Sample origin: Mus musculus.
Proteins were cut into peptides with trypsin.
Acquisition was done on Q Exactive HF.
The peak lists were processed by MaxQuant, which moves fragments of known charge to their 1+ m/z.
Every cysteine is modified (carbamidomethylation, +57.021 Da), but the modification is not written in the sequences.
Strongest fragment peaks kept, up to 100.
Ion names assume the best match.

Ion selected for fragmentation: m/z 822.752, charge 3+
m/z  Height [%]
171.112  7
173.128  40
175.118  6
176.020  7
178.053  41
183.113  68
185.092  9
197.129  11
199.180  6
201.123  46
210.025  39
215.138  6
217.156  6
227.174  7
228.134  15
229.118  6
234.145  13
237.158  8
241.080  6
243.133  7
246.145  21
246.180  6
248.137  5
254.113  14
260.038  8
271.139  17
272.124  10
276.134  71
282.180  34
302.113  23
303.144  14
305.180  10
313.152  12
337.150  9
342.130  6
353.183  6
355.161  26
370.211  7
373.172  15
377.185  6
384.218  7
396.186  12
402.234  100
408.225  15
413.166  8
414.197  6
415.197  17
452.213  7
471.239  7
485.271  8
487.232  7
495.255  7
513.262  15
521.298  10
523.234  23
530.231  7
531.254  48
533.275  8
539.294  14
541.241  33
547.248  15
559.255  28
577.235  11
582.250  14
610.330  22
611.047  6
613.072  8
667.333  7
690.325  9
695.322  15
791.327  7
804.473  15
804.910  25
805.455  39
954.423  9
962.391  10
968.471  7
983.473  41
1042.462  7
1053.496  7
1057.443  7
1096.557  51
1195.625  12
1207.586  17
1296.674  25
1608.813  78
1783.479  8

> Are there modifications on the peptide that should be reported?
None to report.

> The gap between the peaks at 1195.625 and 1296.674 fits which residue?
The spacing of 101.049 matches threonine (T), whose residue mass is 101.048.

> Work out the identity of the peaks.
234.145: y2 +SK
305.180: y3 +A
402.234: y4 +P
539.294: y5 +H
610.330: y6 +A
983.473: y9 +CNV
1096.557: y10 +I
1195.625: y11 +V
1296.674: y12 +T
1608.813: y15 +PSQ
804.910: y15²⁺
201.123: b2 +VT
183.113: b2-H2O
282.180: b3-H2O
173.128: a2
254.113: int PSS-H2O
272.124: int PSS
313.152: int PSQ
373.172: int PSST
414.197: int PSQT
487.232: int VICN

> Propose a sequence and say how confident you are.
{"VTVPSSTWPSQTVICNVAHPASK": 0.99}

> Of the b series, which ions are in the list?
b2.

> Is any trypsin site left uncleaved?
Zero.

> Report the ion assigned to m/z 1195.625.
At m/z 1195.625: y11, corresponding to the last 11 residues (VICNVAHPASK), charge 1+.

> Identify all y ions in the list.
y2, y3, y4, y5, y6, y9, y10, y11, y12 and y15.